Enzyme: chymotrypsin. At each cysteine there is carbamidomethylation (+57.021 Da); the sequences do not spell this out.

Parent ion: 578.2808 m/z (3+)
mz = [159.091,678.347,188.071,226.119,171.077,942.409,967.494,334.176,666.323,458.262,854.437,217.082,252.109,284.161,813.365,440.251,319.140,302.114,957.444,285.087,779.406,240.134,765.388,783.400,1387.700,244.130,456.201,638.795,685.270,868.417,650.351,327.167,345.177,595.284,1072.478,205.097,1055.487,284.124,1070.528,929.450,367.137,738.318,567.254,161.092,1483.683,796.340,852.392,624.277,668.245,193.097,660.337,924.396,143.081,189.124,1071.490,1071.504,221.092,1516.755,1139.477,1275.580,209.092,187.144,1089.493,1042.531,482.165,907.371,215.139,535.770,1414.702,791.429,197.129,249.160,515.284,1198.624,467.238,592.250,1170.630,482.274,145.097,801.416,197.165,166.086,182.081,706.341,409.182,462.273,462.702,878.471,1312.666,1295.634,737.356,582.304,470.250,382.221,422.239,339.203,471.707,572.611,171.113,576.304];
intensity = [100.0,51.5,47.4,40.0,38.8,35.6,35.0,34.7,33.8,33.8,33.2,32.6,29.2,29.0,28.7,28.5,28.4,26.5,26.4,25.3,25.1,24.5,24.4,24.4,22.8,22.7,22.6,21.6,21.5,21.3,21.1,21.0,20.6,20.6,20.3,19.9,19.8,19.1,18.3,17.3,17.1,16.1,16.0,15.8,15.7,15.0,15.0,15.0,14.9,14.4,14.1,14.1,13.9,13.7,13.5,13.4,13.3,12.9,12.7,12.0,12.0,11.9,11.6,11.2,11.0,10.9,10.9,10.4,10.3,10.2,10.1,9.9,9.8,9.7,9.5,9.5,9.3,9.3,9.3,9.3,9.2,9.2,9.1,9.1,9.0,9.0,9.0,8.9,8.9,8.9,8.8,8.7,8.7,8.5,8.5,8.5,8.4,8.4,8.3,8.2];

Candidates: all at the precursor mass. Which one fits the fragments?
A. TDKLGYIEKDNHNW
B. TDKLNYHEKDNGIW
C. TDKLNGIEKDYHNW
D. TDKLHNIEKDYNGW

Option: A; peptide: TDKLGYIEKDNHNW. b and y ions matched in the spectrum: 18 for A, 6 for B, 9 for C and 7 for D.

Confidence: firm
Marked peaks: 205.097 y1 +W; 319.140 y2 +N; 456.201 y3 +H; 685.270 y5 +DN; 813.365 y6 +K; 942.409 y7 +E; 471.707 y7^2; 1055.487 y8 +I; 1275.580 y10 +GY; 1516.755 y12 +KL; 217.082 b2 +TD; 345.177 b3 +K; 458.262 b4 +L; 515.284 b5 +G; 678.347 b6 +Y; 791.429 b7 +I; 582.304 b10^2 +EKD; 1414.702 b12 +NH; 302.114 y2-17; 668.245 y5-17; 796.340 y6-17; 924.396 y7-18; 462.702 y7-18^2; 327.167 b3-18; 440.251 b4-18; 660.337 b6-18; 650.351 a6; 572.611 precursor-17^3; 334.176 int. LGY; 367.137 int. DNH; 462.273 int. KLGY; 159.091 immonium W